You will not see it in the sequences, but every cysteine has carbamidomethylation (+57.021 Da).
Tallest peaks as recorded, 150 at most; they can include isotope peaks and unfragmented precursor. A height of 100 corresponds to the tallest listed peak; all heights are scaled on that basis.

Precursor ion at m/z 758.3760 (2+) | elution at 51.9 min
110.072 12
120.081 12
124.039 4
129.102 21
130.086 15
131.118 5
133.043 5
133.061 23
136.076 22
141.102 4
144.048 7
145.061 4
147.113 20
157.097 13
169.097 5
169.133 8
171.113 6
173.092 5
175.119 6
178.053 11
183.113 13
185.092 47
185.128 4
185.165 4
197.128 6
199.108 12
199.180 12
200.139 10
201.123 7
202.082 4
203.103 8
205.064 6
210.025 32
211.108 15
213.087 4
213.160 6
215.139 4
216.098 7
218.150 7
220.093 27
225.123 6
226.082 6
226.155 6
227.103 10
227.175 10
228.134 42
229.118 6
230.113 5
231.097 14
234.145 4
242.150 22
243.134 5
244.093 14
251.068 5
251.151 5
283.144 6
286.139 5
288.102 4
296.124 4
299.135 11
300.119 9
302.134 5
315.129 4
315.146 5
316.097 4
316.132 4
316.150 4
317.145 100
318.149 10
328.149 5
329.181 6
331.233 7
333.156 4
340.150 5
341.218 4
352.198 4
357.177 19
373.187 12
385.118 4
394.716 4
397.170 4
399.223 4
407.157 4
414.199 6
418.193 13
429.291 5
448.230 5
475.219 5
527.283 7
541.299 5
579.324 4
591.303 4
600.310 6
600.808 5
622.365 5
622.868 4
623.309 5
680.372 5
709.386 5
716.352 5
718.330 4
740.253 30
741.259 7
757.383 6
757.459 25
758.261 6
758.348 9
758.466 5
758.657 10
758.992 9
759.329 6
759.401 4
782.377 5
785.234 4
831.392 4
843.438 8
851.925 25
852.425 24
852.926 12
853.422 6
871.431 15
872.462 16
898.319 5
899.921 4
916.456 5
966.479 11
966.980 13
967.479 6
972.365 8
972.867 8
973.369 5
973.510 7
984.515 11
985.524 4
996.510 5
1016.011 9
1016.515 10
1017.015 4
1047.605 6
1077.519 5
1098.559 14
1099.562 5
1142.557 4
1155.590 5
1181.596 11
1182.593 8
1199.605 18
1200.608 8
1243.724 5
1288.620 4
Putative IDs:
  LNEYTLHINTPSN: 99%
Calculated mass: 1514.7365 Da | Mass error: +0.6 ppm | Intensity explained: 34% | Source protein: Uncharacterized protein (PLOB_00048453, A0ABN8PZ03) | Location: 183-195 | Organism: Porites lobata
Explained peaks:
mz,ion
133.061,y1
220.093,y2
317.145,y3
418.193,y4
782.377,y7
996.510,y9
1288.620,y11
228.134,b2
357.177,b3
871.431,b7
984.515,b8
1098.559,b9
1199.605,b10
600.310,b10++
202.082,y2-H2O
299.135,y3-H2O
300.119,y3-NH3
1142.557,y10-NH3
211.108,b2-NH3
340.150,b3-NH3
1181.596,b10-H2O
591.303,b10-H2O++
200.139,a2
329.181,a3
843.438,a7
286.139,int. TPS
352.198,int. TLH
407.157,int. NEY
110.072,imm(H)
136.076,imm(Y)
318.149,y3 isotope
600.808,b10++ isotope
985.524,b8 isotope
1099.562,b9 isotope
1182.593,b10-H2O isotope
1200.608,b10 isotope

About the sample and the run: This sample is of Porites lobata origin. Experimental condition: material: coral fragment; extract: host S9 post-mitochondrial protein fraction, tryptic digest. Cleaved with trypsin. For these measurements the instrument was Q Exactive and fragmentation was done by HCD.